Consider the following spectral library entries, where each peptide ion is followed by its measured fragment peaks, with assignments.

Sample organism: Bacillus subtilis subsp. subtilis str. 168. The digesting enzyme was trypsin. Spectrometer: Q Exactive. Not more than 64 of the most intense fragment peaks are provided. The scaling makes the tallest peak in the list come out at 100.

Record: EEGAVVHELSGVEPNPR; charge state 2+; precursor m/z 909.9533
1234.61 [100] <y11>, 483.27 [68] <y4>, 210.75 [68], 1097.55 [54] <y10>, 855.43 [37] <y8>, 486.22 [36] <b5>, 968.51 [36] <y9>, 192.07 [32], 387.15 [31] <b4>, 110.07 [28] <imm(H)>
1333.68 [24] <y12>, 369.14 [23] <b4-H2O>, 612.31 [21] <y5>, 722.35 [20] <b7>, 224.04 [19], 1024.50 [18], 267.11 [17] <int(HE)>, 215.14 [17], 272.17 [17] <y2>, 768.39 [16] <y7>
468.20 [14] <b5-H2O>, 255.14 [11] <y2-NH3>, 237.13 [10] <int(VH)>, 700.01 [10], 305.03 [9], 357.53 [8], 316.46 [8], 134.60 [8]
How sure: 0.99